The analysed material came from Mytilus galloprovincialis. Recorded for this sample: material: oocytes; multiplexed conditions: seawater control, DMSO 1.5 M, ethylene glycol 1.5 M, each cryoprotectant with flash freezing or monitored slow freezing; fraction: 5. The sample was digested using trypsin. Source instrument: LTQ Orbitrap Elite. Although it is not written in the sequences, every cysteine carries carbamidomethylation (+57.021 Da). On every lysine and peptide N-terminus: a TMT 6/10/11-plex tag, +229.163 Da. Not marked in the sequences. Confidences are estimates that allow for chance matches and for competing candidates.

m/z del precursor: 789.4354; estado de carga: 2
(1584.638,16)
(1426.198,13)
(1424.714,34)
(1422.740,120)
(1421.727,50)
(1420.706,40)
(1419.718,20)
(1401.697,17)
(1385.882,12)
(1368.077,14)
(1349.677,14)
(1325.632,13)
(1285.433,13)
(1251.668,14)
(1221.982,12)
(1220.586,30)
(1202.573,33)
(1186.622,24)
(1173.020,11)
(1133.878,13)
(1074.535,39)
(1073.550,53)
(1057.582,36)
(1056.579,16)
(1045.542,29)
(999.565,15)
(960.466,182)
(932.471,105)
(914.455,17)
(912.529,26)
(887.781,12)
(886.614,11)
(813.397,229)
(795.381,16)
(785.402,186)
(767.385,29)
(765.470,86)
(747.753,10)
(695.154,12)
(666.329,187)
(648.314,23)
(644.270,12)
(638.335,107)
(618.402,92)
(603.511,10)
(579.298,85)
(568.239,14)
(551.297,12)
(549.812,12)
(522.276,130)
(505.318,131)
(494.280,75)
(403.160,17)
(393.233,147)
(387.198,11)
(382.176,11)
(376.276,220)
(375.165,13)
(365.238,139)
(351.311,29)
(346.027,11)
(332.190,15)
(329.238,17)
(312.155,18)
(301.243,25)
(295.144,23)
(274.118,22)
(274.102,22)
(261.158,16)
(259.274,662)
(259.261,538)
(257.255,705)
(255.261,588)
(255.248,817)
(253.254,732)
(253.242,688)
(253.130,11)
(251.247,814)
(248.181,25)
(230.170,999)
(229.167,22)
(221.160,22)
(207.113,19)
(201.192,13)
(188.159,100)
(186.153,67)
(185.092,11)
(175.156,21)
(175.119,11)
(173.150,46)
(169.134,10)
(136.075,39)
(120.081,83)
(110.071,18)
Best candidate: YEGSFFLEK, probability 99%
Monoisotopic mass: 1576.8543 Da
Error: +1.2 ppm
Backbone bonds with an ion: 8 of 8
Termini: one end was not made by the enzyme
Assignments:
376.28 → y1
505.32 → y2
618.40 → y3
765.47 → y4
999.57 → y6
393.23 → b1
522.28 → b2
579.30 → b3
666.33 → b4
813.40 → b5
960.47 → b6
1073.55 → b7
648.31 → b4-H2O
795.38 → b5-H2O
365.24 → a1
494.28 → a2
551.30 → a3
638.34 → a4
785.40 → a5
932.47 → a6
120.08 → imm. F
136.08 → imm. Y
230.17 → cleaved tag